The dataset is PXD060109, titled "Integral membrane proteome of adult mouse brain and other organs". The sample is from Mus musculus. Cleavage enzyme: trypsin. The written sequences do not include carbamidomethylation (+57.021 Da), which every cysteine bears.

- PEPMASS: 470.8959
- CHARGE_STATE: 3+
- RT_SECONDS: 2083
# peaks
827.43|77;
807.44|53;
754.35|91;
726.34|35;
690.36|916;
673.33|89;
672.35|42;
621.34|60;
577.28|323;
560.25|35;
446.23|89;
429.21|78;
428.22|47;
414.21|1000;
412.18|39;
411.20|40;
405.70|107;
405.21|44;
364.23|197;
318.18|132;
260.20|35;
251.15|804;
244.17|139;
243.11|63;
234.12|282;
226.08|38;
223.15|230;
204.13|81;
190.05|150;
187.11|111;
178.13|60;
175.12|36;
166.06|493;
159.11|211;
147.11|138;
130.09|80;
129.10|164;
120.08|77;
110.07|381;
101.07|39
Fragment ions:
147.11  y1+
260.20  y2+
621.34  y5+
807.44  y7+
190.05  b1+
129.10  y1-H2O+
130.09  y1-NH3+
726.34  b7-CH4SO+
101.07  immonium Q
110.07  immonium H
Likeliest peptide: (ac)-M(ox)NQTASVSHHIK
Estimated confidence: probable, 90%
Mods: acetylation on the N-terminus and oxidation on M1
Elemental formula: C58H95N19O20S
Theoretical neutral mass: 1409.6721 Da
Precursor error: -4.4 ppm
Matched intensity: 16%
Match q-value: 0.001
From protein: Dipeptidylpeptidase 10 (Dpp10, A0A5F8MPK1)
Protein positions: 1-12
Neutral mass: 1409.666 Da
Likely interfering peptide: IHLMQNGK, charge 2, m/z 470.75; its peaks: y2+ 204.13, b2+ 251.15, y3+ 318.18, b3+ 364.23, y4+ 446.23, y5+ 577.28, y6+ 690.36